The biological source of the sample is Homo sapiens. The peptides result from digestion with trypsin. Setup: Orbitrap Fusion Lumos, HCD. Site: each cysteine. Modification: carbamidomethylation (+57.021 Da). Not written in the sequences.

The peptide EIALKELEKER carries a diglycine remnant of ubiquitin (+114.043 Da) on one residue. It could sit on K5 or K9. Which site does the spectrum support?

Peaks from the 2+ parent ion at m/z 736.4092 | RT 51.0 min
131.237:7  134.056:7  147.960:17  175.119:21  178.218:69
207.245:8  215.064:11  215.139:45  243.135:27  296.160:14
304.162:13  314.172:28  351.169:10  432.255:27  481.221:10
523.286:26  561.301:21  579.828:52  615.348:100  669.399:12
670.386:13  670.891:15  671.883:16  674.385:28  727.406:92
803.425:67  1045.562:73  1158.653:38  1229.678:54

Result: site K5, EIALK[+114.0429]ELEKER. When tested against y3 at 432.255, y5 at 674.385 and y6 at 803.425, the placement at K5 holds and the placement at K9 does not.

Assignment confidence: firm, 99%
Peak identities: 615.348 (y9(2+)), 727.406 (precursor-H2O(2+)), 1045.562 (y7), 803.425 (y6), 1229.678 (y9), 579.828 (y8(2+)), 215.139 (a2), 1158.653 (y8), 674.385 (y5), 314.172 (b3), 243.135 (b2), 432.255 (y3), 523.286 (y7(2+)), 175.119 (y1), 561.301 (y4), 671.883 (y10(2+)), 296.160 (b3-H2O), 304.162 (y2), 669.399 (b5)